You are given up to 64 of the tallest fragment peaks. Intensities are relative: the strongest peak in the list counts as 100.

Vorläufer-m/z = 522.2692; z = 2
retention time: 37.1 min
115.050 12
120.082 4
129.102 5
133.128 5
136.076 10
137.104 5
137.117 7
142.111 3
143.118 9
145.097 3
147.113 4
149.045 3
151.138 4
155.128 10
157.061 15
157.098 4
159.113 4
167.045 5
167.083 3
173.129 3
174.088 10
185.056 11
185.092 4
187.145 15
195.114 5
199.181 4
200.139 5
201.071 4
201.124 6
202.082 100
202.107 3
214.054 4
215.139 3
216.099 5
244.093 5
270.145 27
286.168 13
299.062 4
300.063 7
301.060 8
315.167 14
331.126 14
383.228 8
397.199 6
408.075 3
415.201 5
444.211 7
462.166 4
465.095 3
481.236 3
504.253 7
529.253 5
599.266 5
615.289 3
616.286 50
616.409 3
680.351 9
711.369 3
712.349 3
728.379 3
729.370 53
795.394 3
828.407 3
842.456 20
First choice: SNILSNEMK[Label:13C(6)15N(2)] [99%]
Modifications: a heavy SILAC label on K9
Formula: C36[13C]6H74N10[15N]2O16S
Monoisotopic mass: 1042.5208 Da
Precursor mass error: +2.9 ppm
Source protein: Structural maintenance of chromosomes protein 4 (SMC4, Q9NTJ3)
Measured neutral mass: 1042.524 Da
Order not shown by the fragments: S1-N2, N6-E7
Peak labels: 137.12 -> y1-H2O; 155.13 -> y1; 173.13 -> internal-LS-CO; 174.09 -> a2; 185.06 -> b2-NH3; 201.12 -> internal-LS; 202.08 -> b2; 216.10 -> internal-NE-CO; 244.09 -> internal-NE; 286.17 -> y2; 315.17 -> b3; 331.13 -> internal-SNE; 397.20 -> y3-H2O; 444.21 -> internal-LSNE; 462.17 -> internal-SNEM; 529.25 -> y4; 599.27 -> y5-NH3; 616.29 -> y5; 712.35 -> y6-NH3; 729.37 -> y6; 842.46 -> y7

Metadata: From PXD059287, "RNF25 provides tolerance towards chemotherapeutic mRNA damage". Taxonomy: Homo sapiens. Sample details: strain: HAP1; material: cells; dose: 5 µM; time: 4 hours; extract: diGly (ubiquitin remnant) peptide enrichment. Enzyme used for proteolysis: trypsin. For these measurements the instrument was Q Exactive Plus and fragmentation was done by HCD.